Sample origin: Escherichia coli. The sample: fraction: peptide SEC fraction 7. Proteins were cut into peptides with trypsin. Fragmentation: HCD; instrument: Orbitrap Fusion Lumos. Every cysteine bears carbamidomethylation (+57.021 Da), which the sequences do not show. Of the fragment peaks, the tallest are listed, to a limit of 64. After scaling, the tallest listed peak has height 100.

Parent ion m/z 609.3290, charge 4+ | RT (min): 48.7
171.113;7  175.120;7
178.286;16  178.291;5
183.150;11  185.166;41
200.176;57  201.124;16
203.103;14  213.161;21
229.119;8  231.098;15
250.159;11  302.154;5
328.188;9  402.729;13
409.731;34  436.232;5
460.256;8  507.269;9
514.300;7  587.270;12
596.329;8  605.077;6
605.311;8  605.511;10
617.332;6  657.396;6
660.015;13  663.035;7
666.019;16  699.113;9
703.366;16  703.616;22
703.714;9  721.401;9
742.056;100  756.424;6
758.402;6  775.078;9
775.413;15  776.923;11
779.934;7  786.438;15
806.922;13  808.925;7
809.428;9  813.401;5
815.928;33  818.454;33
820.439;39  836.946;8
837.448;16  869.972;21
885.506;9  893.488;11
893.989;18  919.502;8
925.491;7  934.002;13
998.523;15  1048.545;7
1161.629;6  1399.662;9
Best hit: MRGLM[+15.9949]AKPDGSIIETPITANFR
Certainty: toss-up
Other candidates: M[+15.9949]RGLMAKPDGSIIETPITANFR, toss-up
Too few site-determining ions to place the modification firmly.
Source protein: DNA-directed RNA polymerase subunit beta' (rpoC, P0A8T8) | Protein positions: 743-764
Peak assignments (best match):
- 175.120: y1 +R
- 436.232: y3 +NF
- 507.269: y4 +A
- 721.401: y6 +IT
- 818.454: y7 +P
- 409.731: y7++
- 919.502: y8 +T
- 460.256: y8++
- 1048.545: y9 +E
- 1161.629: y10 +I
- 815.928: y15++
- 758.402: y14-H2O++
- 806.922: y15-H2O++